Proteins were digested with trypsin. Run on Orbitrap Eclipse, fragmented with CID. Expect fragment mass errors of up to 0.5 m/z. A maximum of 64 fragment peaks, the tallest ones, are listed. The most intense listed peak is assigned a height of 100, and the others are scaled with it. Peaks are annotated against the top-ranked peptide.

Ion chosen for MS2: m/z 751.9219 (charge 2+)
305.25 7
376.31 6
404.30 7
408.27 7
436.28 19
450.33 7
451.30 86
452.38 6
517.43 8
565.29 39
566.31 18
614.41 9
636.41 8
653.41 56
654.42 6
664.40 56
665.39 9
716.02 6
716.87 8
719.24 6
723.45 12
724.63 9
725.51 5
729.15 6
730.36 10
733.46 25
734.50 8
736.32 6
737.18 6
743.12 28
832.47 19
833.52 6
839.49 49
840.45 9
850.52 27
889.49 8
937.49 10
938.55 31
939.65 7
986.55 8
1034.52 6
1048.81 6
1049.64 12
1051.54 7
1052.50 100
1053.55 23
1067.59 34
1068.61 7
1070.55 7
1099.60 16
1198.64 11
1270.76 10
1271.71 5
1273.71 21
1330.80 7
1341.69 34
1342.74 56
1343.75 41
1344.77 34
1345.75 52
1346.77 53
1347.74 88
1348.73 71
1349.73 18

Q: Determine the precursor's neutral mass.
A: 1501.829 Da, i.e. (m/z − 1.00728) × 2.

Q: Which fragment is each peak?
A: {"a1": 408.27, "b1": 436.28, "y1": 451.30, "y1 M+1": 452.38, "b2": 565.29, "y2": 566.31, "y3": 653.41, "y3 M+1": 654.42, "b3": 664.40, "b3 M+1": 665.39, "a4": 723.45, "b4-H2O": 733.46, "b4-H2O M+1": 734.50, "parent-H2O²⁺": 743.12, "b5-H2O": 832.47, "b5-H2O M+1": 833.52, "y5": 839.49, "y5 M+1": 840.45, "b5": 850.52, "b6": 937.49, "y6": 938.55, "y6 M+1": 939.65, "b7-H2O": 1034.52, "y7-H2O": 1049.64, "b7": 1052.50, "b7 M+1": 1053.55, "y7": 1067.59, "y7 M+1": 1068.61}

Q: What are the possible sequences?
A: [+304.2071]-MEVSVSDK[+304.2071]
Conf.: very high
Other contenders: none

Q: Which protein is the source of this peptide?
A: N-acylneuraminate cytidylyltransferase (CMAS, Q8NFW8), residues 343 to 350.